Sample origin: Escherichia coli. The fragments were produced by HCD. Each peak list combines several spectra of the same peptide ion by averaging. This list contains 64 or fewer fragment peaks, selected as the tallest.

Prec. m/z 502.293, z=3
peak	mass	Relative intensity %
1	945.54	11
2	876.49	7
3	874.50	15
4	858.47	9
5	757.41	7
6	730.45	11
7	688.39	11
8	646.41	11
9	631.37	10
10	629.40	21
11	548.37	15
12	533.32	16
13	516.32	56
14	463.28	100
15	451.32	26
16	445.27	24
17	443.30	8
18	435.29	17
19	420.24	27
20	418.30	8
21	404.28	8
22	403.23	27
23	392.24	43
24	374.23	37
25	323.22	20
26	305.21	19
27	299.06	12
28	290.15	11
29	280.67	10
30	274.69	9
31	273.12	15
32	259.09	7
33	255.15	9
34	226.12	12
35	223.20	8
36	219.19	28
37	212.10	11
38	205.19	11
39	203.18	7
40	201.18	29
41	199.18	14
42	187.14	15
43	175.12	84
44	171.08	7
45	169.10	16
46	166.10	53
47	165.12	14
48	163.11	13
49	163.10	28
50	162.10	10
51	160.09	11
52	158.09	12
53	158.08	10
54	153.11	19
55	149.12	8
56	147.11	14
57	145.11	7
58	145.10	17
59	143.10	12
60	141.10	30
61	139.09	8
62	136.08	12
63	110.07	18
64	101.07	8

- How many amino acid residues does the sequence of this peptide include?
  12 residues.

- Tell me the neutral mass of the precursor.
  1503.857 Da, calculated as (m/z − 1.00728) × 3.

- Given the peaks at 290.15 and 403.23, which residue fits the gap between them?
  The gap is 113.08, which matches leucine or isoleucine (L/I), residue mass 113.08.

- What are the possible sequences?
  (itraq8)-SAPAGSTILIDR
Match probability: 99%

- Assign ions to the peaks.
  internal-AP-CO (141.10) | y1-NH3 (158.09) | internal-AP (169.10) | y1 (175.12) | internal-PAG (226.12) | y2-NH3 (273.12) | y2 (290.15) | cleaved tag (305.21) | b1 (392.24) | y3 (403.23) | a2 (435.29) | b2-H2O (445.27) | b2 (463.28) | y4 (516.32) | y5 (629.40) | b4 (631.37) | b5 (688.39) | y6 (730.45) | b6-H2O (757.41) | b7-H2O (858.47) | y8 (874.50) | y9 (945.54)